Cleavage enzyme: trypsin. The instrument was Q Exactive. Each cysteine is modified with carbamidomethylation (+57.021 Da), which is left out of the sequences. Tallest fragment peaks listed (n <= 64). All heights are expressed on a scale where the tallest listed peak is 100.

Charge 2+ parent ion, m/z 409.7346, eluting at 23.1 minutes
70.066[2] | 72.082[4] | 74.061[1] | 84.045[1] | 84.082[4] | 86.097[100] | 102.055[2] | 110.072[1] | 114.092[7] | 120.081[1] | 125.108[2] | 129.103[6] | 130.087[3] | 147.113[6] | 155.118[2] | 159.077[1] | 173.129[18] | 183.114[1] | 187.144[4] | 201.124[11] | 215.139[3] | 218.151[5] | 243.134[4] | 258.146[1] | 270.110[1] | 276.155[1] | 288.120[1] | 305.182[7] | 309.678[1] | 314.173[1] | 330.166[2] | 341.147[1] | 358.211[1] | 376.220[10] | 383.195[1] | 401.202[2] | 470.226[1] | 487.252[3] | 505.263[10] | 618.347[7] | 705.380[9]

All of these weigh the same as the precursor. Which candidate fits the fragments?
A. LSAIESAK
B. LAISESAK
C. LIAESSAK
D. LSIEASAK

Answer: D

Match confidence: secure, 99%
Assignments:
imm E-H2O	84.045
imm K-NH3	84.082
imm L/I	86.097
imm E	102.055
y1-H2O	129.103
y1-NH3	130.087
y1	147.113
AS internal	159.077
a2	173.129
b2-H2O	183.114
b2	201.124
IE-CO internal	215.139
y2	218.151
IE internal	243.134
EAS-H2O internal	270.110
EAS internal	288.120
y3	305.182
y6++	309.678
IEA internal	314.173
SIE internal	330.166
y4-H2O	358.211
y4	376.220
SIEA internal	401.202
y5-H2O	487.252
y5	505.263
y6	618.347
y7	705.380